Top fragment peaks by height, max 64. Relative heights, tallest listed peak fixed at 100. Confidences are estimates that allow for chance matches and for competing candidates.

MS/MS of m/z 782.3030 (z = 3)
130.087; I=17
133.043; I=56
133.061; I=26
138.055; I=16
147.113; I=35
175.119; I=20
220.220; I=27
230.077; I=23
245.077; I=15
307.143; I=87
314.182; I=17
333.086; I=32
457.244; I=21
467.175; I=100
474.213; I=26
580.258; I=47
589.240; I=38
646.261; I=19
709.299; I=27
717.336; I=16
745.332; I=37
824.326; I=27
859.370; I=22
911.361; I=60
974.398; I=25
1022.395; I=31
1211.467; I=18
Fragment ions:
130.087 y1-NH3+
133.043 imm C(cam)
147.113 y1+
230.077 int ND
245.077 int DE
307.143 y2+
314.182 b3+
333.086 int C[Carbamidomethyl]N[Deamidated]G
467.175 y3+
474.213 b4+
580.258 y4+
589.240 b5+
646.261 b6+
709.299 y5+
717.336 a7+
745.332 b7+
824.326 y6+
859.370 b8+
911.361 y7+
974.398 b9+
1022.395 y8-NH3+
1211.467 y10+
Rank 1: KNAC[Carbamidomethyl]N[Deamidated]GVNDC[Carbamidomethyl]GDQSDELC[Carbamidomethyl]C[Carbamidomethyl]K [confident]
PTMs: carbamidomethylation on C4, deamidation on N5, carbamidomethylation on C10, carbamidomethylation on C18 and carbamidomethylation on C19; Theoretical neutral mass: 2343.8824 Da; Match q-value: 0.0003; Source protein: Complement factor I (CFI, A0A9L0RE17); Species: Equus caballus; Observed mass: 2343.887 Da; Order taken from the database: K1-A3, G11-Q13

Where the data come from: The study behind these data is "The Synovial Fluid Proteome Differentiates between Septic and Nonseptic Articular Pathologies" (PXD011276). In terms of species, the sample is from Equus caballus. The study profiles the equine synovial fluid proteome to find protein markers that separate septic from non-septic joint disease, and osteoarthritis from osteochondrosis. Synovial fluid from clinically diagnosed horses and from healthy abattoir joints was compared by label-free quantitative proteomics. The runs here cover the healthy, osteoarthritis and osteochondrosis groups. Recorded for this sample: material: synovial fluid; health: osteoarthritis; extract: ProteoMiner low-abundance protein enrichment, on-bead tryptic digest. Proteolysis was carried out with trypsin. Acquisition was done on Q Exactive.